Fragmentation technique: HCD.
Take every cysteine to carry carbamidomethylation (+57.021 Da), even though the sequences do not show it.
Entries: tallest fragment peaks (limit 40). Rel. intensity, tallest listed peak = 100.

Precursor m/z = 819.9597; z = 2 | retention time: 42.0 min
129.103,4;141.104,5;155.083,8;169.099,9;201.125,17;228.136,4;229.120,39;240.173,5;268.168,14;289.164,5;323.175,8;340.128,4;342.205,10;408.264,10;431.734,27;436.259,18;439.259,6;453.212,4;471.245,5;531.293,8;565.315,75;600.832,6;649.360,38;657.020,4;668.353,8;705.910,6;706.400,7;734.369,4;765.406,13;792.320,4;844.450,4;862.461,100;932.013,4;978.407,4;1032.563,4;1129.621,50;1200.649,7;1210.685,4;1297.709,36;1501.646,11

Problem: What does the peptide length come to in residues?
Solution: 16 residues long.

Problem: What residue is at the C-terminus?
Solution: That is lysine (K).

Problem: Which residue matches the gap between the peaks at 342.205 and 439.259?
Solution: A difference of 97.054 is observed; it matches proline (P), residue mass 97.053.

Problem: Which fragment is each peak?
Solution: 129.103 = y1-H2O; 141.104 = internal-PA-CO; 155.083 = internal-PG; 169.099 = internal-PA; 201.125 = a2; 229.120 = b2; 268.168 = internal-PGL; 323.175 = internal-PAPG; 342.205 = b3; 431.734 = y8^2; 436.259 = internal-PAPGL; 439.259 = b4; 531.293 = y5; 565.315 = y11^2; 600.832 = y12^2; 649.360 = y13^2; 668.353 = y6; 765.406 = y7; 862.461 = y8; 1032.563 = y10; 1129.621 = y11; 1200.649 = y12; 1297.709 = y13

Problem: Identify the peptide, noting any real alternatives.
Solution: {"N(deam)LLPAPGLPPHGQQAK": 0.99}

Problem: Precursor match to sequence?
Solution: Referenced to the computed m/z of 819.9517, the error is +9.7 ppm.

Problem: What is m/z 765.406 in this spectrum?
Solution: For m/z 765.406, the assignment is y7: the last 7 residues (PHGQQAK), charge 1+.